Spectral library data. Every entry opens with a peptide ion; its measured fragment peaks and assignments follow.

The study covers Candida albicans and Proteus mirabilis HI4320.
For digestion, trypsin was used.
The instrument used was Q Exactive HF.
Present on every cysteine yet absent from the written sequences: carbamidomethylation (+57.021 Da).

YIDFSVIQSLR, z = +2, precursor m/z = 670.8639
[120.081,16] (imm F)
[130.087,9]
[131.118,8]
[136.076,100] (imm Y)
[147.113,16]
[157.134,18]
[159.092,11]
[159.112,7]
[169.134,15]
[175.119,26] (y1+)
[185.128,27]
[185.165,17] (int. VI-CO)
[197.128,12]
[201.124,10] (int. SL)
[213.158,9] (int. VI)
[215.139,7]
[229.118,8] (int. ID)
[242.151,12] (int. IQ)
[249.159,64] (a2+)
[254.150,12]
[260.196,10]
[277.155,10] (b2+)
[375.234,8] (y3+)
[392.182,13] (b3+)
[446.276,13]
[460.315,7]
[474.289,7]
[503.293,10] (y4+)
[507.231,7]
[616.378,14] (y5+)
[642.406,8]
[699.413,9]
[715.452,9] (y6+)
[773.429,9]
[787.484,7]
[802.480,20] (y7+)
[841.411,7]
[914.560,8]
[949.547,18] (y8+)
[1064.573,34] (y9+)
Estimated probability: 0.99

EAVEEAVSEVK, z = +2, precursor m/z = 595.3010
[129.102,100] (y1-H2O+)
[130.086,39] (y1-NH3+)
[131.081,60]
[143.118,77]
[147.113,62] (y1+)
[155.081,36]
[157.133,25]
[159.076,50]
[171.112,60]
[173.092,71] (a2+)
[183.076,41] (b2-H2O+)
[200.138,26]
[201.087,98] (b2+)
[201.122,27]
[204.134,46]
[216.097,27]
[217.082,26]
[227.138,25]
[228.134,32]
[229.118,39]
[246.180,50] (y2+)
[254.149,35]
[255.108,23]
[259.092,22]
[273.119,79]
[275.171,43]
[282.144,34] (b3-H2O+)
[330.129,26] (int. EEA)
[346.208,29]
[358.208,48]
[386.203,23]
[462.257,59] (y4+)
[490.259,38]
[561.326,26] (y5+)
[591.309,57]
[632.360,44] (y6+)
[704.391,52]
[761.399,40] (y7+)
[803.461,57]
[890.441,40] (y8+)
Estimated probability: 0.99

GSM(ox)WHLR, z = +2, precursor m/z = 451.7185
[120.081,53]
[129.102,70]
[130.065,19]
[130.087,24]
[131.082,54]
[136.062,10]
[136.076,20]
[143.118,28]
[147.113,26]
[155.081,10]
[158.092,14] (y1-NH3+)
[159.077,19]
[159.092,32] (imm W)
[171.113,15]
[175.119,98] (y1+)
[182.093,11]
[200.103,12]
[201.124,12]
[210.088,12]
[226.119,13]
[251.151,14]
[261.157,12]
[271.175,10] (y2-NH3+)
[283.141,11]
[286.154,10]
[288.203,56] (y2+)
[304.166,40]
[305.129,62]
[318.177,34]
[324.146,19]
[408.235,14] (y3-NH3+)
[425.262,100] (y3+)
[431.262,25]
[503.295,15]
[544.345,12]
[611.342,67] (y4+)
[615.386,15]
[632.334,11]
[694.382,22] (y5-CH4SO+)
[731.407,19]
Estimated probability: 0.99

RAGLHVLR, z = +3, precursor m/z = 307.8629
[120.081,15]
[122.071,8]
[129.102,40]
[130.086,22]
[130.096,13]
[136.075,9]
[143.118,8]
[147.113,19]
[150.065,8]
[152.081,21]
[156.113,16]
[158.092,31] (y1-NH3+)
[175.119,89] (y1+)
[180.077,16]
[183.124,11]
[185.165,19]
[209.140,13] (int. HV-CO)
[223.155,10]
[237.134,16] (int. HV)
[238.255,8]
[244.164,8]
[249.052,33]
[257.170,17] (a3+)
[271.176,20] (y2-NH3+)
[285.166,39] (b3+)
[288.203,42] (y2+)
[290.159,13]
[291.063,14]
[301.187,11]
[353.233,11]
[370.256,100] (a4+)
[387.271,58] (y3+)
[398.253,50] (b4+)
[412.301,10]
[434.239,11]
[458.309,15]
[515.322,8]
[516.329,9]
[524.325,9] (y4+)
[662.812,8]
Estimated probability: 0.99